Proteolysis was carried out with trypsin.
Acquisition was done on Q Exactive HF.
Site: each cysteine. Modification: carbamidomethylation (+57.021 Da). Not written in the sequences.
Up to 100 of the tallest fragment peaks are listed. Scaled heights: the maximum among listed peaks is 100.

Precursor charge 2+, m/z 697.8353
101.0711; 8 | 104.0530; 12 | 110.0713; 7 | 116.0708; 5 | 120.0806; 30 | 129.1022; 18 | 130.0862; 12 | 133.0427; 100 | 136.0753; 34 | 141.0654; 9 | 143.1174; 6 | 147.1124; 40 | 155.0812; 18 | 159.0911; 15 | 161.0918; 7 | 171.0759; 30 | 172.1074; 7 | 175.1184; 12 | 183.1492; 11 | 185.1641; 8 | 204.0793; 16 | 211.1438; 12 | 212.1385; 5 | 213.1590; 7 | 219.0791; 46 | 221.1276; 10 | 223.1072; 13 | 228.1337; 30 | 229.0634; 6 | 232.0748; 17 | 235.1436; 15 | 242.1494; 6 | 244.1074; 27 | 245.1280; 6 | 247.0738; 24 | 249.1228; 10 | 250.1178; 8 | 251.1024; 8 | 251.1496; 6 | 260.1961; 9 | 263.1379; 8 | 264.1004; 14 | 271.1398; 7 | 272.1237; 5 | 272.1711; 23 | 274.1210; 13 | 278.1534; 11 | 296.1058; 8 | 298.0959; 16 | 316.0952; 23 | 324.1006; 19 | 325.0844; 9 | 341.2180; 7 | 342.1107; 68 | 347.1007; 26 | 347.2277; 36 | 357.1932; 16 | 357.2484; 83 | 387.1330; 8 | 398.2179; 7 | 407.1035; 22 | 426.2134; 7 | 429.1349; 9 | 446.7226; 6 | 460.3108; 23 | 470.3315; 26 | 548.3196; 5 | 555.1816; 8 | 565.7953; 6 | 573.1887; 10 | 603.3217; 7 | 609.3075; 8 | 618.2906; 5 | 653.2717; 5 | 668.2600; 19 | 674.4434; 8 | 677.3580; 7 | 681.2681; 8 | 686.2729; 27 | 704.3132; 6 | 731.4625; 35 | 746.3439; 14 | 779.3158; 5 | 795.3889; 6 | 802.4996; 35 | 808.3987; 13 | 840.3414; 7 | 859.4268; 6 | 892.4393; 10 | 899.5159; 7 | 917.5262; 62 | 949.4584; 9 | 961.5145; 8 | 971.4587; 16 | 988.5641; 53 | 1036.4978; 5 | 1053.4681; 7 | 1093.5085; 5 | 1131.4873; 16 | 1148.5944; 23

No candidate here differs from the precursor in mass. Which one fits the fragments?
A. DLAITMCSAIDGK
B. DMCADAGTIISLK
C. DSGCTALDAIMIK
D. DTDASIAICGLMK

Best fit: B
b and y ions with a match: 1 for A, 12 for B, 2 for C and 2 for D.

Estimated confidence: firm, 99%
Assigned peaks:
| m/z | ion |
|---|---|
| 104.0530 | immonium M |
| 129.1022 | y1-H2O |
| 130.0862 | y1-NH3 |
| 133.0427 | immonium C(cam) |
| 147.1124 | y1 |
| 219.0791 | a2 |
| 229.0634 | b2-H2O |
| 247.0738 | b2 |
| 260.1961 | y2 |
| 347.1007 | internal CAD |
| 347.2277 | y3 |
| 407.1035 | b3 |
| 460.3108 | y4 |
| 565.7953 | y11-H2O 2+ |
| 674.4434 | y6 |
| 731.4625 | y7 |
| 802.4996 | y8 |
| 899.5159 | y9-H2O |
| 917.5262 | y9 |
| 988.5641 | y10 |
| 1148.5944 | y11 |